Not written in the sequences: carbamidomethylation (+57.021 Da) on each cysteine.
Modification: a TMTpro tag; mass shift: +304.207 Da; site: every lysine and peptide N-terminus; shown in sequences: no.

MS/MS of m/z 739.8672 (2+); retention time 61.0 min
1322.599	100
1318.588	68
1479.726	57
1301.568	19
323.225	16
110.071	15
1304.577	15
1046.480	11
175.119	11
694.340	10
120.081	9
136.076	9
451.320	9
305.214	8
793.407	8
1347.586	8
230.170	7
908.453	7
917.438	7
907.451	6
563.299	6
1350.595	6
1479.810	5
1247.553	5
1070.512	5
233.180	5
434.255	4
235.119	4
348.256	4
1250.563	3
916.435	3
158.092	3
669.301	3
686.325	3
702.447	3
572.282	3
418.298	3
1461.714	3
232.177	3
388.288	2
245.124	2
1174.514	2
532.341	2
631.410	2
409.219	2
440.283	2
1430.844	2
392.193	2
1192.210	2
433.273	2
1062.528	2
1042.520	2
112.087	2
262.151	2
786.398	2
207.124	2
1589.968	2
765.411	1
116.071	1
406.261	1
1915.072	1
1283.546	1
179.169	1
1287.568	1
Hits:
- EEMVNYFSR 99%
Modifications: only the fixed ones
Molecular formula: C59[13C]7H100N14[15N]2O20S
Precursor error: +0.2 ppm
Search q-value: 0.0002
From protein: N-alpha-acetyltransferase 35, NatC auxiliary subunit (Naa35, Q6DKG0)
Neutral mass: 1477.720 Da
Identified fragments:
175.119: y1
262.151: y2
409.219: y3
572.282: y4
686.325: y5
916.435: y7
434.255: b1
563.299: b2
694.340: b3
793.407: b4
907.451: b5
1070.512: b6
158.092: y1-NH3
245.124: y2-NH3
392.193: y3-NH3
669.301: y5-NH3
406.261: a1
765.411: a4
1042.520: a6
112.087: immonium R-NH3
120.081: immonium F
136.076: immonium Y
305.214: whole tag
908.453: b5+i

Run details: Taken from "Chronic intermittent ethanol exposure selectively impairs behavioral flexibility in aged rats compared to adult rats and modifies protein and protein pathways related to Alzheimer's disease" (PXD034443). The sample comes from Rattus norvegicus. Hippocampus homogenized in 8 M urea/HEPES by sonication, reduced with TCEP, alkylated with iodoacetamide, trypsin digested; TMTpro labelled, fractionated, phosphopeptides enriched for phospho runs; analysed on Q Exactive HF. The sample: material: hippocampus; time: aged (70 weeks old at start); tmt mix: ethanol gavage and water gavage rats; fraction: 24. The enzyme used for digestion was trypsin. Tandem mass spectra were obtained on Q Exactive HF.